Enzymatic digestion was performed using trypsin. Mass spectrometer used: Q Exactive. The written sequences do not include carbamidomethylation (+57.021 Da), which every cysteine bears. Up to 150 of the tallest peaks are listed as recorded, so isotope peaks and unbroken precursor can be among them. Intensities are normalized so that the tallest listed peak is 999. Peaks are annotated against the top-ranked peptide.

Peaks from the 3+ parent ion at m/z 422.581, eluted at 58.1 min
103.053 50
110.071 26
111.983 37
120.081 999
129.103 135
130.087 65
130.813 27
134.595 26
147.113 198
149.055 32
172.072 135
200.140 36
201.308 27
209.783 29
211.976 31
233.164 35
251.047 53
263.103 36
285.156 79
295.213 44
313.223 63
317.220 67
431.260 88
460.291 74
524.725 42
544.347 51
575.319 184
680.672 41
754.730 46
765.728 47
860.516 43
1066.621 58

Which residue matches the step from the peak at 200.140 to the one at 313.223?
Difference 113.083, in line with leucine or isoleucine (L/I) (residue mass 113.084).

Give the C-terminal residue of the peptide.
K (lysine).

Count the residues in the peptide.
Residues: 11.

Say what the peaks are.
y1 +K 147.113, y3 +GI 317.220, y4 +N 431.260, y5 +L 544.347, b2 +KA 200.140, b3 +L 313.223, b4 +F 460.291, b5 +D 575.319, y1-H2O 129.103, y1-NH3 130.087, b3-H2O 295.213, int(NG) 172.072, int(FD) 263.103, int(LNG) 285.156, imm F 120.081

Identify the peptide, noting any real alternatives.
KALFDFLNGIK
ID confidence: 99%

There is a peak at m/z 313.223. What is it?
m/z 313.223: b3, the first 3 residues (KAL), charge 1+.

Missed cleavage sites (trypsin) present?
Count: 1. Location: after K1.

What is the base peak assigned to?
The ion imm F accounts for m/z 120.081: the immonium ion of phenylalanine.

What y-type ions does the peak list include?
y1, y3, y4 and y5.